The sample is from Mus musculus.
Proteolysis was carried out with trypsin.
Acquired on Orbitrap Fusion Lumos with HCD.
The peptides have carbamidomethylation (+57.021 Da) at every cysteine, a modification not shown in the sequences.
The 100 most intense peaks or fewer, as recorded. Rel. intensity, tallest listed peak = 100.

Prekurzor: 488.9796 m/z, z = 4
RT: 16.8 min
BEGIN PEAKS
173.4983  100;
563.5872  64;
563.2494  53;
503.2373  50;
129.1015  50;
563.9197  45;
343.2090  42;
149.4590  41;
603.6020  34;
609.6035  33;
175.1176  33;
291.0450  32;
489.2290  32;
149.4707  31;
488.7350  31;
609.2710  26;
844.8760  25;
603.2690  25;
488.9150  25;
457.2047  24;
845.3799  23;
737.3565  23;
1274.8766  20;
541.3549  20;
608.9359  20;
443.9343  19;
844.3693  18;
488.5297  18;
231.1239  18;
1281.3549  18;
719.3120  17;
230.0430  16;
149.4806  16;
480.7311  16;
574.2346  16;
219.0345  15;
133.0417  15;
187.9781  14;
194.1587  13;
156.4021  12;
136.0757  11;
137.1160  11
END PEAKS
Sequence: KHTGERPYSCPHCPAR
Estimated probability: 0.90
Modifications: only the fixed ones | Chemical formula: C81H125N29O24S2 | Intensity explained: 43% | Cleavages seen: 7 of 15 | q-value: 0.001 | From protein: Zinc finger and BTB domain-containing protein 7B (Zbtb7b, Q64321) | Protein positions: 399-414
Fragment assignments: y1 175.1176, y3 343.2090, y4 503.2373, y6 737.3565, y9^2 574.2346, y14^2 844.3693, y14^3 563.2494, y15^3 608.9359, immonium C(cam) 133.0417, immonium Y 136.0757, y14^3+i 563.5872, y14^3+2i 563.9197, y15^3+i 609.2710, y15^3+2i 609.6035, y14^2+i 844.8760, y14^2+2i 845.3799